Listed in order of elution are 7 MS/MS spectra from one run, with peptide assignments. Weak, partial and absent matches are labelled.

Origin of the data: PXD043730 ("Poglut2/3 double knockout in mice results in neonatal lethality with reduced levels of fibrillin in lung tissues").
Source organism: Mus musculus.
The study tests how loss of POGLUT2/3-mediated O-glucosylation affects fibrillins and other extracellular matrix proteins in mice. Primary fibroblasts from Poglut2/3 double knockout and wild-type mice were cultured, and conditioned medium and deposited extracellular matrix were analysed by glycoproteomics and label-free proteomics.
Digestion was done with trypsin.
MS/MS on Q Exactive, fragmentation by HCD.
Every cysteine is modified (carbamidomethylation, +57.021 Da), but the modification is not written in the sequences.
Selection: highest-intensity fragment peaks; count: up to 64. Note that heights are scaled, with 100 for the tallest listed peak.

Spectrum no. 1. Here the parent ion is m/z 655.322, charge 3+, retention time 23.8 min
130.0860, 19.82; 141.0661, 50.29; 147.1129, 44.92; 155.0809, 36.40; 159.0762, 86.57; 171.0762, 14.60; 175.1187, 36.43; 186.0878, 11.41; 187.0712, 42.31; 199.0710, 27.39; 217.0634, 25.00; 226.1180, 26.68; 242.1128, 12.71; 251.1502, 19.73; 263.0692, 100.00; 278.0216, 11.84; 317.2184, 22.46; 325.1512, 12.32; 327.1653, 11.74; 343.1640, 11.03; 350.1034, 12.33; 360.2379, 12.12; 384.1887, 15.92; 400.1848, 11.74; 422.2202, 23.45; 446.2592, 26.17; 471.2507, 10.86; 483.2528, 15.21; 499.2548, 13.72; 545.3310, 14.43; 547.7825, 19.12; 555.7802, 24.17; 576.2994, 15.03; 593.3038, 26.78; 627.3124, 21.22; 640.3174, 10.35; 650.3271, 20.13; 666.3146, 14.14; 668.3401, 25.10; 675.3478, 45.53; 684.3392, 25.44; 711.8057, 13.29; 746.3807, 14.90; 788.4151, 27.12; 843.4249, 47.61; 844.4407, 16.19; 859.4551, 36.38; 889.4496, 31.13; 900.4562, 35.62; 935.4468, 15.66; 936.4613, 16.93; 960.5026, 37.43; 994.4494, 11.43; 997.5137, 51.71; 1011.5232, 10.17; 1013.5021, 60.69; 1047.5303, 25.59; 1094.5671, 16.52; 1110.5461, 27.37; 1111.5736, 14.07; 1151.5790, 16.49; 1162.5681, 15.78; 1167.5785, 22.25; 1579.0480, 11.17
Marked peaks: -
Candidate: unknown
Measured neutral mass: 1962.944 Da

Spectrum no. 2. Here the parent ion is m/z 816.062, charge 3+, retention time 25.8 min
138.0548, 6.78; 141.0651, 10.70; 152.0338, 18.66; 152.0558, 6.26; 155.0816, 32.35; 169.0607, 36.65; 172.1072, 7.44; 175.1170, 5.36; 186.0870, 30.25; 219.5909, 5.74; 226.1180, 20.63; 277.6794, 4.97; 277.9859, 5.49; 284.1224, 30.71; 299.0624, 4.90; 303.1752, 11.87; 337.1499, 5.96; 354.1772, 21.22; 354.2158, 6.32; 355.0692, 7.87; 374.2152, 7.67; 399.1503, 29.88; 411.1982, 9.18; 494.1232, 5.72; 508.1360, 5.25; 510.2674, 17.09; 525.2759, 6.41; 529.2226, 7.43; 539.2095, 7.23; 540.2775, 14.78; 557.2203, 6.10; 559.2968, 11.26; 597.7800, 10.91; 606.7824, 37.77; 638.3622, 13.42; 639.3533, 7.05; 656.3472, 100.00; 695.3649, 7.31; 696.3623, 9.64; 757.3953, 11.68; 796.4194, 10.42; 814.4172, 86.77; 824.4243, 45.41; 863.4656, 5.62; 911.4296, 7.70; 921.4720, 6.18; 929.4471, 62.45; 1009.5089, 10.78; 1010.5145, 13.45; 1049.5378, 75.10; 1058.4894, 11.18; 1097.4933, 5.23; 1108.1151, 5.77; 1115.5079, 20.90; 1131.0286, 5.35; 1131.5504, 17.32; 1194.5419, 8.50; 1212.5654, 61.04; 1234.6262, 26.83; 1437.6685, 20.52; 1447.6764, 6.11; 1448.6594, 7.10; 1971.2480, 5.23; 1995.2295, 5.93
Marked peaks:
  175.1170 y1 +R
  303.1752 y3 +GA
  374.2152 y4 +A
  559.2968 y6 +GQ
  656.3472 y7 +P
  757.3953 y8 +T
  814.4172 y9 +G
  929.4471 y10 +N[Deamidated]
  1058.4894 y11 +E
  1115.5079 y12 +G
  1212.5654 y13 +P
  606.7824 y13 2+
  1437.6685 y16 +PGA
  186.0870 b2 +GQ
  411.1982 b5 +PGA
  1009.5089 b11
  1234.6262 b14 +PGA
  796.4194 y9-H2O
  911.4296 y10-H2O
  1097.4933 y12-H2O
  1194.5419 y13-H2O
  597.7800 y13-H2O 2+
  169.0607 b2-NH3
  155.0816 internal PG
  226.1180 internal QP
  284.1224 internal GEP
  354.1772 internal QPGA
  399.1503 internal PGEN[Deamidated]
  510.2674 internal PGAQGV
  557.2203 internal PGEN[Deamidated]GT
  1010.5145 b11 13C
Candidate: GQPGAQGVKGEPGAPGEN[Deamidated]GTPGQAGAR, confident
Share of listed intensity explained: 68%
Measured neutral mass: 2445.164 Da

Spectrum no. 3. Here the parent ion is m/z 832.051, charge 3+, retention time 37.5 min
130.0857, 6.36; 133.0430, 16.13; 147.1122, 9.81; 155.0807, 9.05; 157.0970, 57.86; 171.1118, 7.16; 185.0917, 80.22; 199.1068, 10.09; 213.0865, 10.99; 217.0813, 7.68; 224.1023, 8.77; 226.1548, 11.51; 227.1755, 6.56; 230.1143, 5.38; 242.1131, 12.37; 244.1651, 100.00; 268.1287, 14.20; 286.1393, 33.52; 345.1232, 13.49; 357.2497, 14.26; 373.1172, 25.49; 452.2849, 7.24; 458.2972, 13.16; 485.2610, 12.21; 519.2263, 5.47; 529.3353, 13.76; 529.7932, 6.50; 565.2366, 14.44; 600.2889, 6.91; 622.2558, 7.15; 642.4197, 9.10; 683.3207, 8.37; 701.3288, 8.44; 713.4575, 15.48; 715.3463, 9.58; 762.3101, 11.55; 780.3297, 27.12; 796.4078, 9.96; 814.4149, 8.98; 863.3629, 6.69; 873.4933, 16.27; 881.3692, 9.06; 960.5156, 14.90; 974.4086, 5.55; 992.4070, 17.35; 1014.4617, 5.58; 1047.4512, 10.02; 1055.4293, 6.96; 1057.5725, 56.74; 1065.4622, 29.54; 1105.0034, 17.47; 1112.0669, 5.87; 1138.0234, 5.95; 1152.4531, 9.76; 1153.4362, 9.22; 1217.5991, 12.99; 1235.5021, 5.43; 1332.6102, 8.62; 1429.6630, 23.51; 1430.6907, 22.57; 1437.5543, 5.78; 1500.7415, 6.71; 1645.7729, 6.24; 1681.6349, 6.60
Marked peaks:
  147.1122 y1 +K
  244.1651 y2 +P
  357.2497 y3 +L
  458.2972 y4 +T
  529.3353 y5 +A
  642.4197 y6 +L
  713.4575 y7 +A
  873.4933 y8 +C
  960.5156 y9 +S
  1057.5725 y10 +P
  1217.5991 y11 +C
  1332.6102 y12 +D
  1429.6630 y13 +P
  715.3463 y13 2+
  1105.0034 y22 2+
  185.0917 b2 +SP
  286.1393 b3 +T
  1065.4622 b12
  1437.5543 b15 +PDC
  130.0857 y1-NH3
  226.1548 y2-H2O
  268.1287 b3-H2O
  1047.4512 b12-H2O
  974.4086 b20-H2O 2+
  157.0970 a2
  155.0807 internal PG
  171.1118 internal PT-CO
  199.1068 internal PT
  213.0865 internal PD
  217.0813 internal SE
  224.1023 internal PGS-H2O
  242.1131 internal PGS
  345.1232 internal CPS
  373.1172 internal PDC
  565.2366 internal PGSEGH
  133.0430 immonium C(cam)
Candidate: SPTPGSEGHGSAPDCPSCALATLPK, confident
Share of listed intensity explained: 74%
Measured neutral mass: 2493.131 Da

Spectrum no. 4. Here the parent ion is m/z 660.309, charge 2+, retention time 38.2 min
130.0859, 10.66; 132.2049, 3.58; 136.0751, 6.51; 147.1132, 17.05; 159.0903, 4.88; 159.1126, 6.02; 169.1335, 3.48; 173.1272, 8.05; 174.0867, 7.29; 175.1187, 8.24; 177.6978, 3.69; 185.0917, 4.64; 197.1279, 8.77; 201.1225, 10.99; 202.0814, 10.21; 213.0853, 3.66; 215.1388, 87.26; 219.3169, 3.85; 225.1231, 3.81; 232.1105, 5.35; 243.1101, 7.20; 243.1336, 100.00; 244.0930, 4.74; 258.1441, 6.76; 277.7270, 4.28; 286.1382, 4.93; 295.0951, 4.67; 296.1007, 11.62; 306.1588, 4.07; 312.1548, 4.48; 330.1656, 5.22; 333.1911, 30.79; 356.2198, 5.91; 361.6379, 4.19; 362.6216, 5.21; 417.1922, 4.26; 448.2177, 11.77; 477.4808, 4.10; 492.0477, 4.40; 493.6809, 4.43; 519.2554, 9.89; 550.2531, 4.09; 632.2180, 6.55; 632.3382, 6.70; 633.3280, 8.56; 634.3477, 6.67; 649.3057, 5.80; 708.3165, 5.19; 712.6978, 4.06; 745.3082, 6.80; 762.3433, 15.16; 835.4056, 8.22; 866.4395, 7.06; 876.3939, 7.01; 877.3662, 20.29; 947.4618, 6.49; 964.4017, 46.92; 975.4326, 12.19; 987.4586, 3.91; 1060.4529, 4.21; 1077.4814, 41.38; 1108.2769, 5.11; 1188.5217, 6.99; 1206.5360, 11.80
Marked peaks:
  147.1132 y1 +K
  333.1911 y2 +W
  448.2177 y3 +D
  519.2554 y4 +A
  762.3433 y6 +EN
  877.3662 y7 +D
  964.4017 y8 +S
  1077.4814 y9 +L
  1206.5360 y10 +E
  243.1336 b2 +IE
  356.2198 b3 +L
  130.0859 y1-NH3
  745.3082 y6-NH3
  1060.4529 y9-NH3
  1188.5217 y10-H2O
  225.1231 b2-H2O
  215.1388 a2
  173.1272 internal LS-CO
  201.1225 internal LS
  244.0930 internal EN
  312.1548 internal ELS-H2O
  330.1656 internal ELS
  159.0903 immonium W
Candidate: IELSDENADWK, confident
Share of listed intensity explained: 66%
Measured neutral mass: 1318.603 Da

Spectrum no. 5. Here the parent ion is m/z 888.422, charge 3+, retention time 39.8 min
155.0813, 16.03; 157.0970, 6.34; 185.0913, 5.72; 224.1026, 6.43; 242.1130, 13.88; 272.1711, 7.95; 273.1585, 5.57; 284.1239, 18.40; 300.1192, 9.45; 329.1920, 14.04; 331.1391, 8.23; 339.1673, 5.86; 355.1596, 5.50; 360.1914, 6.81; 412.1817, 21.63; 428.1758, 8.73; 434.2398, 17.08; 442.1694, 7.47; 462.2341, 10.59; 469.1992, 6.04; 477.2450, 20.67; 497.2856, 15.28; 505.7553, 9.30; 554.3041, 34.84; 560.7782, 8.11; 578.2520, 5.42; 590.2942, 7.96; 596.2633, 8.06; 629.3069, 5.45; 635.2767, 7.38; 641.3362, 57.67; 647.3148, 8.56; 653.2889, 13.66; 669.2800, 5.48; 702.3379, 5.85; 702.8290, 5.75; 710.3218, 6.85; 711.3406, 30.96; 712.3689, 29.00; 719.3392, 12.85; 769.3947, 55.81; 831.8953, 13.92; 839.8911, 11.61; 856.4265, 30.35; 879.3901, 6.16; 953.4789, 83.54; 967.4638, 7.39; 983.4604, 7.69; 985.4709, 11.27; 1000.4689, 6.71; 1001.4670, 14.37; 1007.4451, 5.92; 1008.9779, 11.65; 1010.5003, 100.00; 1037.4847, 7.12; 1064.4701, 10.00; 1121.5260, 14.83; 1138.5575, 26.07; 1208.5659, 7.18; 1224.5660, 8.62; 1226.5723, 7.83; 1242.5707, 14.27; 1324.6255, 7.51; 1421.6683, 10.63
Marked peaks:
  272.1711 y2 +PR
  329.1920 y3 +G
  497.2856 y5 +PA
  554.3041 y6 +G
  641.3362 y7 +S
  712.3689 y8 +A
  769.3947 y9 +G
  856.4265 y10 +S
  953.4789 y11 +P
  477.2450 y11 2+
  1010.5003 y12 +G
  505.7553 y12 2+
  1138.5575 y13 +Q
  1324.6255 y15 +GE
  1421.6683 y16 +P
  711.3406 y16 2+
  831.8953 y19 2+ +PGS
  1008.9779 y23 2+
  1037.4847 y24 2+ +G
  462.2341 b5
  590.2942 b6 +Q
  647.3148 b7 +G
  1001.4670 b11
  1242.5707 b14 +PGS
  1121.5260 y13-NH3
  560.7782 y13-H2O 2+
  702.3379 y16-H2O 2+
  702.8290 y16-NH3 2+
  331.1391 b4-H2O
  629.3069 b7-H2O
  983.4604 b11-H2O
  1224.5660 b14-H2O
  434.2398 a5
  155.0813 internal GP
  157.0970 internal SP-CO
  185.0913 internal SP
  224.1026 internal GSP-H2O
  242.1130 internal GSP
  284.1239 internal PGE
  339.1673 internal PGSP
  355.1596 internal PP[Oxidation]GS
  412.1817 internal PGEQ
Candidate: GFSGLQGPP[Oxidation]GSPGSPGEQGPSGASGPAGPR, tentative; or GFSGLQGPPGSP[Oxidation]GSPGEQGPSGASGPAGPR, doubtful
Measured neutral mass: 2662.244 Da

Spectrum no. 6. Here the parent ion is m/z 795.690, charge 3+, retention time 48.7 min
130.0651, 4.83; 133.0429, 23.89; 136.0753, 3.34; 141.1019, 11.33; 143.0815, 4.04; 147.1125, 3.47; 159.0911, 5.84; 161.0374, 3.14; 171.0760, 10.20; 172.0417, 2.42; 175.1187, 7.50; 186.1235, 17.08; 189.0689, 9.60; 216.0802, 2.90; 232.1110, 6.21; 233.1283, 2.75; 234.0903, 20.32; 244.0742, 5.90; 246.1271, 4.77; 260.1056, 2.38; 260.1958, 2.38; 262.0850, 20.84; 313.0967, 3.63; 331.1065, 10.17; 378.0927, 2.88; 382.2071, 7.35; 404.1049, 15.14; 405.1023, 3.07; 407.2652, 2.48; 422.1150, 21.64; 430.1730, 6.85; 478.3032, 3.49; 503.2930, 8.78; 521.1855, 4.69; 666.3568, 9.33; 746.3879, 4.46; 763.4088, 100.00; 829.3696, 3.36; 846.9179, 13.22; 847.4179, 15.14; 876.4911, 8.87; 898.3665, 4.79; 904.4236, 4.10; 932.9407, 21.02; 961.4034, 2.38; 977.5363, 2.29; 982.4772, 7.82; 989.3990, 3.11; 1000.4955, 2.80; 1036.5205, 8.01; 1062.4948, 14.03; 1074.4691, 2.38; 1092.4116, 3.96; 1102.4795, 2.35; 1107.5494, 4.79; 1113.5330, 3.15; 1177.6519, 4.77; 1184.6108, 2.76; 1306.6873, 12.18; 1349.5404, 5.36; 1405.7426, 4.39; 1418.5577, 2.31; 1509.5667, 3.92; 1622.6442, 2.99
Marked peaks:
  175.1187 y1 +R
  503.2930 y4 +SQL
  666.3568 y5 +Y
  763.4088 y6 +P
  382.2071 y6 2+
  876.4911 y7 +I
  1036.5205 y8 +C
  1107.5494 y9 +A
  846.9179 y14 2+
  904.4236 y15 2+ +N[Deamidated]
  932.9407 y16 2+ +G
  982.4772 y17 2+ +V
  1062.4948 y18 2+ +C
  262.0850 b2 +CT
  422.1150 b3 +C
  521.1855 b4 +V
  1092.4116 b10
  1349.5404 b12 +WA
  1509.5667 b13 +C
  1622.6442 b14 +I
  746.3879 y6-NH3
  244.0742 b2-H2O
  404.1049 b3-H2O
  133.0429 a1
  234.0903 a2
  232.1110 internal CV-CO
  260.1056 internal CV
  136.0753 immonium Y
  159.0911 immonium W
  847.4179 y14 2+ 13C
Candidate: CTCVGN[Deamidated]GRGEWACIPYSQLR, fairly confident
Share of listed intensity explained: 70%
Measured neutral mass: 2384.048 Da

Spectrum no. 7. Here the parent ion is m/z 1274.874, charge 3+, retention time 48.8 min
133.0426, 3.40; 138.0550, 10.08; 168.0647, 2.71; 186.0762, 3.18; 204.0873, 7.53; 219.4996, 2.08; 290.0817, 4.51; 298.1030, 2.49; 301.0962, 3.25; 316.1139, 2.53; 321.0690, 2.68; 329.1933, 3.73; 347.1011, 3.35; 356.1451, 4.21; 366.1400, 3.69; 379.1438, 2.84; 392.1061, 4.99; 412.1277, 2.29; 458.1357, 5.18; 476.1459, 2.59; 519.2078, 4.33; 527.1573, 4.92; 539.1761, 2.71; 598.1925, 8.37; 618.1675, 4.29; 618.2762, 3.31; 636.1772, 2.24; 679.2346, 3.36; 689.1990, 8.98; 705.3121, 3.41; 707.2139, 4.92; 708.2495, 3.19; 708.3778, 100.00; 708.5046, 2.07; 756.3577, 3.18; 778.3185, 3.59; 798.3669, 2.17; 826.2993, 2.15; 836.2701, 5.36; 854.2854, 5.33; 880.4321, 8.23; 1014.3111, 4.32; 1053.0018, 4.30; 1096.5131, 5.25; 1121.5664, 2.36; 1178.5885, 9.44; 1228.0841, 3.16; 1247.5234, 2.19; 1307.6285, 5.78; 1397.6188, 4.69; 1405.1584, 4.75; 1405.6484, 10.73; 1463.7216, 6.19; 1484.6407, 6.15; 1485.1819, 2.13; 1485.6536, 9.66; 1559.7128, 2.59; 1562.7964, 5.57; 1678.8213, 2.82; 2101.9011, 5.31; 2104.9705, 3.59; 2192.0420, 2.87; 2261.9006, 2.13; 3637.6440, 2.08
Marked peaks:
  329.1933 y3 +GPR
  708.3778 y7
  880.4321 y9 +GD
  1121.5664 y11 +P[Oxidation]K
  1178.5885 y12 +G
  1307.6285 y13 +E
  1463.7216 y15 +GV
  1562.7964 y16 +V
  2104.9705 y21
  1053.0018 y21 2+
  2192.0420 y22 +S
  1096.5131 y22 2+
  1405.1584 y27 2+
  1485.1819 y28 2+ +C
  316.1139 b3 +EGE
  476.1459 b4 +C
  636.1772 b5 +C
  707.2139 b6 +A
  854.2854 b7 +F
  1014.3111 b8 +C
  298.1030 b3-H2O
  458.1357 b4-H2O
  618.1675 b5-H2O
  689.1990 b6-H2O
  836.2701 b7-H2O
  290.0817 internal EC
  321.0690 internal CC
  347.1011 internal GEC
  356.1451 internal PEE
  379.1438 internal CAF
  392.1061 internal CCA
  519.2078 internal PEEY
  539.1761 internal CCAF
  618.2762 internal PEEYV
  705.3121 internal PEEYVS
  133.0426 immonium C(cam)
  1405.6484 y27 2+ 13C
Candidate: EGECCAFCPEEYVSPNSEDVGVEGP[Oxidation]KGDPGPQGPR, tentative
Measured neutral mass: 3821.600 Da